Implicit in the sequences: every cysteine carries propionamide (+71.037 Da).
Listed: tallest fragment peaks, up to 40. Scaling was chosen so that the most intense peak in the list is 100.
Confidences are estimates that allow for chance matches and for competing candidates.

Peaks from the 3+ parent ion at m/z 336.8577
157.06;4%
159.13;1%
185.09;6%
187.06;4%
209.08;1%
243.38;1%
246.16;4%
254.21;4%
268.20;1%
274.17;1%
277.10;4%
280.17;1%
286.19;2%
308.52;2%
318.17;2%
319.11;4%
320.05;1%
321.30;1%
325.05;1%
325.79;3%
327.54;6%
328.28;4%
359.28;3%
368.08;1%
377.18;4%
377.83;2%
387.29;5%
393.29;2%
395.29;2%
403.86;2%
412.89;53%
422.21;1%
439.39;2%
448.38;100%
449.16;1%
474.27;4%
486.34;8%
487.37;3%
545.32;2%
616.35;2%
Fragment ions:
mz,ion
246.16,y2
359.28,y3
474.27,y4
616.35,y6
377.18,y7^2+
412.89,y8^2+
448.38,y9^2+
185.09,b2
325.79,b7^2+
ID: IAAHAADIAR, probability 98%
Molecular formula: C43H73N15O13 | Precursor error: +0.0 ppm | Cleavages seen: 7 of 9 | Precursor neutral mass: 1007.551 Da | Residues whose order the peaks leave open: A9-R10

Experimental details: Recorded for this sample: run type: fraction series; organism: Methanosaeta and Candidatus Velamenicoccus archaeovorus (enrichment culture); material: cells; medium: methanogenic medium with limonene as carbon source; extract: 10 000 S pellet (10kS cells); fraction: gel slice 02. Proteolysis was carried out with trypsin. Tandem mass spectra were obtained on LTQ Orbitrap Velos by means of CID fragmentation. Fragment masses are of low resolution, good to about 0.5 m/z.